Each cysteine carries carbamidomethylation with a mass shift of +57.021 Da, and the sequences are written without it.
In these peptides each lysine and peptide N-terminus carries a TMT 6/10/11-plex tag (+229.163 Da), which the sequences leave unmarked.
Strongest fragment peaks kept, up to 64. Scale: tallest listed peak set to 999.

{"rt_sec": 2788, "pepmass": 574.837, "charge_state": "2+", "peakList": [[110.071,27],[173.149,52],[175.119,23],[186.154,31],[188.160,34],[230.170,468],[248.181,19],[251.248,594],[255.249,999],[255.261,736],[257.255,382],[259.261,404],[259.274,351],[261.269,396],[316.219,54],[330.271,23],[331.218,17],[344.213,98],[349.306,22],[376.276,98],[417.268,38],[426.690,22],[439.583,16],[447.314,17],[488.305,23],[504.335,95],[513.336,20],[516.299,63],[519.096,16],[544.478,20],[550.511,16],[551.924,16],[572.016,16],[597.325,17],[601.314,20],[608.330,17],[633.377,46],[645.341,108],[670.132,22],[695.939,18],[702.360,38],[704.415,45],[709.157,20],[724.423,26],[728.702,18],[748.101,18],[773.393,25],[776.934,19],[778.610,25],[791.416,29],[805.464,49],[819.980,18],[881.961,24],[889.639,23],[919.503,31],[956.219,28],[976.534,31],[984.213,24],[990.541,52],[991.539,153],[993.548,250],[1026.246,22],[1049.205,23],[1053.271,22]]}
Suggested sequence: NTAEGAK
Assignment confidence: high
Alternatives: n/a
Theoretical neutral mass: 1147.6603 Da
Backbone bonds with an ion: 6 of 6
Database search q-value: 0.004
From protein: Microtubule-associated protein 1 light chain (MGAL_10B024549, A0A8B6EQU4)
Organism: Mytilus galloprovincialis
What each peak is:
cleaved tag	230.170
a1	316.219
b1	344.213
y1	376.276
a2	417.268
y2	447.314
a3	488.305
y3	504.335
b3	516.299
y4	633.377
b4	645.341
b5	702.360
y5	704.415
b6	773.393
y6	805.464

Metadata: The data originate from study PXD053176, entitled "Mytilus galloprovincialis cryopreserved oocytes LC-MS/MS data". Origin (species): Mytilus galloprovincialis. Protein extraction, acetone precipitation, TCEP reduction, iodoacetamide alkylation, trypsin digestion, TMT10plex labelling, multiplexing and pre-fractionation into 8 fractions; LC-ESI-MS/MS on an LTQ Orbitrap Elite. Experimental condition: material: oocytes; multiplexed conditions: seawater control, DMSO 1.5 M, ethylene glycol 1.5 M, each cryoprotectant with flash freezing or monitored slow freezing; fraction: 3. Protease: trypsin. The mass spectrometer was LTQ Orbitrap Elite.